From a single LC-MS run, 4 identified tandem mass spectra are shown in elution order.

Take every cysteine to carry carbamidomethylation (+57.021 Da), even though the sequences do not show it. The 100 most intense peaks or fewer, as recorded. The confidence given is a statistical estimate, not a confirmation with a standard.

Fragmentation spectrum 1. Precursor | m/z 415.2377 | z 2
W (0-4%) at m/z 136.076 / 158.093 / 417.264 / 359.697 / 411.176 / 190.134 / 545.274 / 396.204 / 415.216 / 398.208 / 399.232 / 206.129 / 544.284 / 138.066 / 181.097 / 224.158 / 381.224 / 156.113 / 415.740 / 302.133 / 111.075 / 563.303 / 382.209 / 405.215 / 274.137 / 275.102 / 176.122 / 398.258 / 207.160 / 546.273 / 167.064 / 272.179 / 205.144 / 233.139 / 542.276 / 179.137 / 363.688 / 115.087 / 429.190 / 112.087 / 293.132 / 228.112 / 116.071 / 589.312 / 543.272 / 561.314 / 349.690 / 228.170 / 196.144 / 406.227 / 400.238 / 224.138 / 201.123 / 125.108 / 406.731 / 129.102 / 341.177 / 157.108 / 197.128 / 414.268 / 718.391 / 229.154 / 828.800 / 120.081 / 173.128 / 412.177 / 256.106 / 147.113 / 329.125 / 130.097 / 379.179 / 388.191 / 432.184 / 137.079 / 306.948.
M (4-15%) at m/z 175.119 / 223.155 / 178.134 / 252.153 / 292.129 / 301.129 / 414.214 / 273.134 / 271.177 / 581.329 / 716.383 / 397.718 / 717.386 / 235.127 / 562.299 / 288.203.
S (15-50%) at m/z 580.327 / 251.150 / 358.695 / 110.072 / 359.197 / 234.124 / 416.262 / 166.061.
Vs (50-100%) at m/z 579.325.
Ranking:
* LHYQLR (0.90)
Modified residues: none
Molecular formula: C38H60N12O9
Precursor error: +0.3 ppm
Stretches of unproven order: Y3-Q4
Labelled peaks: 175.119 y_1 | 288.203 y_2 | 579.325 y_4 | 716.383 y_5 | 358.695 y_5(2+) | 251.150 b_2 | 542.276 b_4 | 157.108 y_1-H2O | 158.093 y_1-NH3 | 271.177 y_2-NH3 | 399.232 y_3-NH3 | 561.314 y_4-H2O | 562.299 y_4-NH3 | 233.139 b_2-H2O | 396.204 b_3-H2O | 223.155 a_2 | 406.227 p-H2O(2+) | 273.134 int HY-CO | 292.129 int YQ | 301.129 int HY | 405.215 int YQL | 429.190 int HYQ | 110.072 H immonium | 112.087 R-NH3 immonium | 136.076 Y immonium | 111.075 H immonium M+1 | 137.079 Y immonium M+1 | 176.122 y_1 M+1 | 224.158 a_2 M+1 | 252.153 b_2 M+1 | 272.179 y_2-NH3 M+1 | 274.137 int HY-CO M+1 | 293.132 int YQ M+1 | 302.133 int HY M+1 | 359.197 y_5(2+) M+1 | 359.697 y_5(2+) M+2 | 400.238 y_3-NH3 M+1 | 406.731 p-H2O(2+) M+1 | 563.303 y_4-NH3 M+1 | 580.327 y_4 M+1 | 581.329 y_4 M+2 | 717.386 y_5 M+1 | 718.391 y_5 M+2

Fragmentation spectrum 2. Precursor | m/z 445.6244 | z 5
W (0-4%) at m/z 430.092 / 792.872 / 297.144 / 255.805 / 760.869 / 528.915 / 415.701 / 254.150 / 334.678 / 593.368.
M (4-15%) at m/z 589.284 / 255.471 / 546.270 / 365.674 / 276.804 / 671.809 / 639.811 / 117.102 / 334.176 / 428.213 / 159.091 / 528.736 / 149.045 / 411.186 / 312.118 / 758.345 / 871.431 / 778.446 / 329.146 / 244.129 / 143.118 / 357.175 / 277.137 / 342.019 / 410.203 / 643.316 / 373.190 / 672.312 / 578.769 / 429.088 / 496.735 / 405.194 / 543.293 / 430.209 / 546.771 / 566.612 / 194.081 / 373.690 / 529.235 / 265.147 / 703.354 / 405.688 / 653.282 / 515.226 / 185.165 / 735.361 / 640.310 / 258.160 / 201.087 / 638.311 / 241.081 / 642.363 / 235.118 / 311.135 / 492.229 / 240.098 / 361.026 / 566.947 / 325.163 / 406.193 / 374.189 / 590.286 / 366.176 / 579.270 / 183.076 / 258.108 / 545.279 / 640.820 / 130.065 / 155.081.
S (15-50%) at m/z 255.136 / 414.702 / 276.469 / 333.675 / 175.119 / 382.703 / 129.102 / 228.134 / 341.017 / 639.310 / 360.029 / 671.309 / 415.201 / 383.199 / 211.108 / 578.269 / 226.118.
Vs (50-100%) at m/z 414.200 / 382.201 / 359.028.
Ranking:
* VQEAVLDKWVNDPHRM[+15.9949]DR (0.99)
Modified residues: oxidation on M16
Molecular formula: C95H150N30O30S
Precursor error: +0.1 ppm
Stretches of unproven order: V1-Q2, N11-D12, R15-D17
Labelled peaks: 175.119 y_1 | 297.144 y_4(2+) | 365.674 y_5(2+) | 414.200 y_6(2+) | 276.469 y_6(3+) | 528.736 y_8(2+) | 578.269 y_9(2+) | 671.309 y_10(2+) | 735.361 y_11(2+) | 792.872 y_12(2+) | 528.915 y_12(3+) | 566.612 y_13(3+) | 228.134 b_2 | 357.175 b_3 | 428.213 b_4 | 265.147 y_4-CH4SO(2+) | 333.675 y_5-CH4SO(2+) | 382.201 y_6-CH4SO(2+) | 405.194 y_6-H2O(2+) | 405.688 y_6-NH3(2+) | 496.735 y_8-CH4SO(2+) | 546.270 y_9-CH4SO(2+) | 639.310 y_10-CH4SO(2+) | 703.354 y_11-CH4SO(2+) | 760.869 y_12-CH4SO(2+) | 211.108 b_2-NH3 | 410.203 b_4-H2O | 411.186 b_4-NH3 | 311.135 int QEA-H2O | 329.146 int QEA | 430.209 int DKW | 515.226 int WVND | 543.293 int LDKW | 653.282 int PHRM[+15.9949]D | 159.091 W immonium | 276.804 y_6(3+) M+1 | 277.137 y_6(3+) M+2 | 334.176 y_5-CH4SO(2+) M+1 | 334.678 y_5-CH4SO(2+) M+2 | 366.176 y_5(2+) M+1 | 382.703 y_6-CH4SO(2+) M+1 | 406.193 y_6-NH3(2+) M+1 | 414.702 y_6(2+) M+1 | 415.201 y_6(2+) M+2 | 415.701 y_6(2+) M+3 | 529.235 y_8(2+) M+1 | 546.771 y_9-CH4SO(2+) M+1 | 566.947 y_13(3+) M+1 | 578.769 y_9(2+) M+1 | 579.270 y_9(2+) M+2 | 639.811 y_10-CH4SO(2+) M+1 | 640.310 y_10-CH4SO(2+) M+2 | 671.809 y_10(2+) M+1 | 672.312 y_10(2+) M+2

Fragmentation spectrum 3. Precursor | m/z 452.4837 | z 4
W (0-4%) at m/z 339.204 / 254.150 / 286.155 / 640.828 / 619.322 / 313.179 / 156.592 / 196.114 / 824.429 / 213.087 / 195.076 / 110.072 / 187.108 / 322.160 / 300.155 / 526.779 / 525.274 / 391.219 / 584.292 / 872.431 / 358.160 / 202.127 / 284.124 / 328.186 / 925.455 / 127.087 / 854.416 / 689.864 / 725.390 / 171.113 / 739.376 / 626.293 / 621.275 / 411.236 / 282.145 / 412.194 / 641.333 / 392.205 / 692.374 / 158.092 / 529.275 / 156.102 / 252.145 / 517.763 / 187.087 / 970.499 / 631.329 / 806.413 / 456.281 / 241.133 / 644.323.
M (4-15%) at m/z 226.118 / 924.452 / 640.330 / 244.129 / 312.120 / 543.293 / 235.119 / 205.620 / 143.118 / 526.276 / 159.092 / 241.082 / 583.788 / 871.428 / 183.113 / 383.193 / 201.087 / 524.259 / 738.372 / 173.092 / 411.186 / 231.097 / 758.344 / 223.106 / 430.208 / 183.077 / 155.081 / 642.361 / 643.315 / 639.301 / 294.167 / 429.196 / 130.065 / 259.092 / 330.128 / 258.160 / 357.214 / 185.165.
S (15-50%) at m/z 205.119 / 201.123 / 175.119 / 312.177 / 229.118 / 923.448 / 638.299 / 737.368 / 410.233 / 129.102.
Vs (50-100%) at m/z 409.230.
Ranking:
* VQ[+0.9840]EAVLDKWVNDPHR (0.99)
Modified residues: deamidation on Q2
Molecular formula: C80H123N23O25
Precursor error: -0.2 ppm
Stretches of unproven order: V1-Q2
Labelled peaks: 175.119 y_1 | 312.177 y_2 | 156.592 y_2(2+) | 409.230 y_3 | 205.119 y_3(2+) | 524.259 y_4 | 638.299 y_5 | 737.368 y_6 | 923.448 y_7 | 526.276 y_8(2+) | 583.788 y_9(2+) | 640.330 y_10(2+) | 689.864 y_11(2+) | 229.118 b_2 | 358.160 b_3 | 429.196 b_4 | 158.092 y_1-NH3 | 294.167 y_2-H2O | 391.219 y_3-H2O | 392.205 y_3-NH3 | 621.275 y_5-NH3 | 517.763 y_8-NH3(2+) | 631.329 y_10-H2O(2+) | 411.186 b_4-H2O | 201.123 a_2 | 143.118 int AV-CO | 171.113 int AV | 173.092 int EA-CO | 183.077 int EA-H2O | 201.087 int EA | 213.087 int DP | 231.097 int Q[+0.9840]E-CO | 235.119 int PH | 241.082 int Q[+0.9840]E-H2O | 244.129 int DK | 258.160 int WV-CO | 259.092 int Q[+0.9840]E | 282.145 int EAV-H2O | 286.155 int WV | 300.155 int EAV | 312.120 int Q[+0.9840]EA-H2O | 328.186 int VLD | 330.128 int Q[+0.9840]EA | 357.214 int LDK | 430.208 int DKW | 456.281 int VLDK | 529.275 int DKWV | 543.293 int LDKW | 110.072 H immonium | 159.092 W immonium | 202.127 a_2 M+1 | 205.620 y_3(2+) M+1 | 313.179 y_2 M+1 | 410.233 y_3 M+1 | 411.236 y_3 M+2 | 526.779 y_8(2+) M+1 | 584.292 y_9(2+) M+1 | 639.301 y_5 M+1 | 640.828 y_10(2+) M+1 | 641.333 y_10(2+) M+2 | 738.372 y_6 M+1 | 739.376 y_6 M+2 | 924.452 y_7 M+1 | 925.455 y_7 M+2

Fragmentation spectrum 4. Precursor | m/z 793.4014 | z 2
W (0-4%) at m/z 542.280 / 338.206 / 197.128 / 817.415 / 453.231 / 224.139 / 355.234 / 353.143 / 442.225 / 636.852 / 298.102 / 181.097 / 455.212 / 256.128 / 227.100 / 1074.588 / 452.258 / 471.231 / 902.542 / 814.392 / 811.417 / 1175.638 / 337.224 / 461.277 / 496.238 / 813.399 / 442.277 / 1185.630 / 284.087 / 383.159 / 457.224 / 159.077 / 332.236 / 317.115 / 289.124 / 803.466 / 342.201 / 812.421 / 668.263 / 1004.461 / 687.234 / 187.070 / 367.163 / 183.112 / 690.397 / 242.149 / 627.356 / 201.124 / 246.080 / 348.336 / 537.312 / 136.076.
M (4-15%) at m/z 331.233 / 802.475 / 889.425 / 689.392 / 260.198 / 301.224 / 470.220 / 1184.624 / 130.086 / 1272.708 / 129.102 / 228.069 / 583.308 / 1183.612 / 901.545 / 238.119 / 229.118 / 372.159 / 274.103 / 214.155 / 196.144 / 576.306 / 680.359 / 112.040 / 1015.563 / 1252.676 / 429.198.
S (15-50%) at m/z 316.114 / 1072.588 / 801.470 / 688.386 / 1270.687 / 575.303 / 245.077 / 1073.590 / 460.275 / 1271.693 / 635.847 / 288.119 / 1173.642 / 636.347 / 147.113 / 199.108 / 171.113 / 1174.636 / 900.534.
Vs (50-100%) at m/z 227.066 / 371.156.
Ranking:
* [+42.0106]-SDAPTGDVLLDEALK (0.99)
Modified residues: acetylation on the N-terminus
Molecular formula: C68H112N16O27
Precursor error: -0.0 ppm
Stretches of unproven order: S1-D2
Labelled peaks: 147.113 y_1 | 260.198 y_2 | 331.233 y_3 | 460.275 y_4 | 575.303 y_5 | 688.386 y_6 | 801.470 y_7 | 900.534 y_8 | 1015.563 y_9 | 1072.588 y_10 | 1173.642 y_11 | 1270.687 y_12 | 635.847 y_12(2+) | 245.077 b_2 | 316.114 b_3 | 129.102 y_1-H2O | 130.086 y_1-NH3 | 1252.676 y_12-H2O | 227.066 b_2-H2O | 298.102 b_3-H2O | 288.119 a_3 | 159.077 int TG | 171.113 int PT-CO | 181.097 int PT-H2O | 187.070 int DA | 199.108 int PT | 201.124 int LD-CO | 229.118 int LD | 238.119 int PTG-H2O | 256.128 int PTG | 274.103 int TGD | 342.201 int LLD | 371.156 int PTGD | 429.198 int LDEA | 583.308 int PTGDVL | 228.069 b_2-H2O M+1 | 246.080 b_2 M+1 | 289.124 a_3 M+1 | 317.115 b_3 M+1 | 332.236 y_3 M+1 | 372.159 int PTGD M+1 | 461.277 y_4 M+1 | 576.306 y_5 M+1 | 636.347 y_12(2+) M+1 | 636.852 y_12(2+) M+2 | 689.392 y_6 M+1 | 690.397 y_6 M+2 | 802.475 y_7 M+1 | 901.545 y_8 M+1 | 902.542 y_8 M+2 | 1073.590 y_10 M+1 | 1074.588 y_10 M+2 | 1174.636 y_11 M+1 | 1175.638 y_11 M+2 | 1271.693 y_12 M+1

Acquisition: Derived from Homo sapiens. Cleaved with trypsin. These are HCD spectra.